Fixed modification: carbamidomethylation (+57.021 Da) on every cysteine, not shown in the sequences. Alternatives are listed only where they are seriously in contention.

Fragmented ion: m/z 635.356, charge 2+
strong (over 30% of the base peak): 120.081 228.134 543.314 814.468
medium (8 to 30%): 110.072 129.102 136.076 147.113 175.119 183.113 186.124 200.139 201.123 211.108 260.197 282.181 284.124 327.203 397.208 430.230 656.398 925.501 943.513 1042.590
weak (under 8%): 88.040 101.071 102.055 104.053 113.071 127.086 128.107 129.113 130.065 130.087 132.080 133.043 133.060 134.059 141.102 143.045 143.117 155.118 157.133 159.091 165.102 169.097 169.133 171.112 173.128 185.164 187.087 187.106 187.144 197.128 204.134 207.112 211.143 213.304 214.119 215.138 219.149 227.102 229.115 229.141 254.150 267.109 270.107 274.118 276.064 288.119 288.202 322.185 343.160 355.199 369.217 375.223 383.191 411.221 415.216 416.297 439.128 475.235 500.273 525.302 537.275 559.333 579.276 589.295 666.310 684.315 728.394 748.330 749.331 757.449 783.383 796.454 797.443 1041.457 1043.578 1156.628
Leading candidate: LNVEGTLPADLK, 99%
Mods: none | Molecular formula: C56H96N14O19 | Explained intensity: 62% | Cleavages seen: 10 of 11 | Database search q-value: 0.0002
Peak identities:
228.134  b2
543.314  y5
814.468  y8
284.124  int. PAD
943.513  y9
129.102  y1-H2O
211.108  b2-NH3
282.181  int. LPA
200.139  a2
186.124  int. NV-CO
260.197  y2
397.208  int. LPAD
656.398  y6
147.113  y1
327.203  b3
925.501  y9-H2O
525.302  y5-H2O
130.087  y1-NH3
214.119  int. NV
375.223  y3
141.102  int. PA-CO
169.097  int. PA
88.040  imm(D)
757.449  y7
102.055  imm(E)
343.160  int. NVE
796.454  y8-H2O
215.138  int. TL
197.128  int. TL-H2O
270.107  int. EGT-H2O
797.443  y8-NH3
1156.628  y11
187.144  int. TL-CO
211.143  int. LP
288.119  int. EGT

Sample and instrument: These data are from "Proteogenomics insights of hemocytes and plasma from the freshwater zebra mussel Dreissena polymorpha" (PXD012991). The sample was sourced from Dreissena polymorpha. Protease used: trypsin. Which instrument? Q Exactive.